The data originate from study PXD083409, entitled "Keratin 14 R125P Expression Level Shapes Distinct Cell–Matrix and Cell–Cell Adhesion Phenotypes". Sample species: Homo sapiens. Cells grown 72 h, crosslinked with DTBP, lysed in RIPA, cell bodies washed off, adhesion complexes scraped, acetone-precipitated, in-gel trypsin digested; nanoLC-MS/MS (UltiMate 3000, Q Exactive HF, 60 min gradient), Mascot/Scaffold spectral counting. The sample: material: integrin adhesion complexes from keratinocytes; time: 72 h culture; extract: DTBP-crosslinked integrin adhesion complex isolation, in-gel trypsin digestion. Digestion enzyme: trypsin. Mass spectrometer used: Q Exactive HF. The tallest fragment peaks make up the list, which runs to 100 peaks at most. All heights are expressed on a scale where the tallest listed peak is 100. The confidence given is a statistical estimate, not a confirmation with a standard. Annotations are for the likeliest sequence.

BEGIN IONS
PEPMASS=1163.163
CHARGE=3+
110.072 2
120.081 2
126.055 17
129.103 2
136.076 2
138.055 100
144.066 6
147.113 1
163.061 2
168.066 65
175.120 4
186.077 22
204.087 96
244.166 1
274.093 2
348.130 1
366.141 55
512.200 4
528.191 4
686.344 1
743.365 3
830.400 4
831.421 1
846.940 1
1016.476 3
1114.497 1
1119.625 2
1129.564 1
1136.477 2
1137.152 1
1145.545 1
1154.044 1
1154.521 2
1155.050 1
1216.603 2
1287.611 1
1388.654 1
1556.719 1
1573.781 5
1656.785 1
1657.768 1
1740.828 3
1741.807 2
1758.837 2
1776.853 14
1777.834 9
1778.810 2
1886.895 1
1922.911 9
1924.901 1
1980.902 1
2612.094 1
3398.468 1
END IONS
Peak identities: oxonium HexNAc fragment at 138.06; oxonium HexNAc at 204.09; oxonium HexNAc-2H2O at 168.07; oxonium HexHexNAc at 366.14; oxonium HexNAc-H2O at 186.08; Y1 at 1776.85; oxonium HexNAc fragment at 144.07; Y0 at 1573.78; y1 at 175.12; y8 at 830.40; oxonium Hex2HexNAc at 528.19; y9 at 1016.48; y7 at 743.37; y11 at 1216.60; oxonium NeuAc-H2O at 274.09; y10 at 1129.56; y13 at 1388.65; y6 at 686.34; y12 at 1287.61
Candidate sequences: {"NATASLWSGPGLEDR plus an N-glycan near 1914 Da; its composition is open": 0.90}
Precursor neutral mass: 3486.467 Da